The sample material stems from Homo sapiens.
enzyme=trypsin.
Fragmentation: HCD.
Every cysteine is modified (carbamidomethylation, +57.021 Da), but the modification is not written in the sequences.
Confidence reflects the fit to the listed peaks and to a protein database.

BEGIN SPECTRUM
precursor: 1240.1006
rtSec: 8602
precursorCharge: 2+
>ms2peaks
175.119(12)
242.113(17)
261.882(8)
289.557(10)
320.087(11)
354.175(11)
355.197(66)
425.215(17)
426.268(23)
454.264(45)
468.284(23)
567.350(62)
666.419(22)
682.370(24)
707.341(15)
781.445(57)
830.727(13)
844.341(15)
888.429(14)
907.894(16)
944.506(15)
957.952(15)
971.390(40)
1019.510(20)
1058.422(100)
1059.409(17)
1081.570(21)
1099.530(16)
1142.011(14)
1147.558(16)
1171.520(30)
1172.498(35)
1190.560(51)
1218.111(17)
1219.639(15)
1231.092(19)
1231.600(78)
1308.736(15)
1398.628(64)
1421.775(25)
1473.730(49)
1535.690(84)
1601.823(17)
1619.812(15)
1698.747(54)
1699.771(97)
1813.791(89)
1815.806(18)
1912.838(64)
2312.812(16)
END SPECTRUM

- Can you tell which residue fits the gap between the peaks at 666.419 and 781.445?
  The gap equals 115.026 and corresponds to aspartate (D), which has a residue mass of 115.027.

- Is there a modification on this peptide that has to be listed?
  Negative.

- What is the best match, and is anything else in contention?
  VPSGLIVDYHNLLSQCEESYR (secure)

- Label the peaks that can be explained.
  175.119 → y1
242.113 → PSG internal
355.197 → PSGL internal
425.215 → y3
426.268 → a5
454.264 → b5
468.284 → PSGLI internal
567.350 → b6
666.419 → b7
781.445 → b8
944.506 → b9
971.390 → y7
1058.422 → y8
1081.570 → b10
1171.520 → y9
1190.560 → y20++
1231.092 → prec-H2O++
1231.600 → prec-NH3++
1398.628 → y11
1421.775 → b13
1535.690 → y12
1698.747 → y13
1813.791 → y14
1912.838 → y15